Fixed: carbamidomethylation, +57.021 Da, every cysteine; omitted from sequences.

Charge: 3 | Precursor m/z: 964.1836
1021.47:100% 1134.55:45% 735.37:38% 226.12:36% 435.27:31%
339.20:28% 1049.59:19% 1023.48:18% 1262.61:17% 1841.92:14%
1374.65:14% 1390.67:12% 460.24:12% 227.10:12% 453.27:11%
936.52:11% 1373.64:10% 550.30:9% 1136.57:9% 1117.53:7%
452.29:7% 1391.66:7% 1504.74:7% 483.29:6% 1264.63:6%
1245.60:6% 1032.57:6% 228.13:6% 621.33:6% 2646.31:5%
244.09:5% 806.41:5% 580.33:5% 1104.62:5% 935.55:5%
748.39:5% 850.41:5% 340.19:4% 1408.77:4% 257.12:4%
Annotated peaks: y3 +LFR = 435.27, y4 +D = 550.30, y5 +A = 621.33, y6 +N = 735.37, y7 +D = 850.41, y9 +GN = 1021.47, y10 +I = 1134.55, y11 +Q = 1262.61, y12 +Q = 1390.67, y16 = 1841.92, b5 = 483.29, b9 = 936.52, b10 +L = 1049.59, y10-NH3 = 1117.53, y11-NH3 = 1245.60, y12-NH3 = 1373.64, b8-NH3 = 806.41, b10-NH3 = 1032.57, PQ internal = 226.12, PE internal = 227.10, VQ internal = 228.13, QQ internal = 257.12, LPQ internal = 339.20, PEL internal = 340.19, LLPQ internal = 452.29, y12-NH3 13C = 1374.65
Peptide: ALVQANPELLPQLIQQIGNDNADLFR (confidence 90%)
Mods: none
Molecular formula: C128H208N36O40
Theoretical neutral mass: 2889.5349 Da
Precursor mass error: -2.0 ppm
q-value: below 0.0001
Source protein: UV excision repair protein RAD23 (Rad23, A9CBJ4)
Taxon: Schistosoma mansoni
Measured neutral mass: 2889.529 Da
Residues the ladder does not order: A1-A5, N6-L9, P11-I14, G18-N19, L24-R26

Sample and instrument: This sample is of Schistosoma mansoni origin. Protein cleavage by trypsin.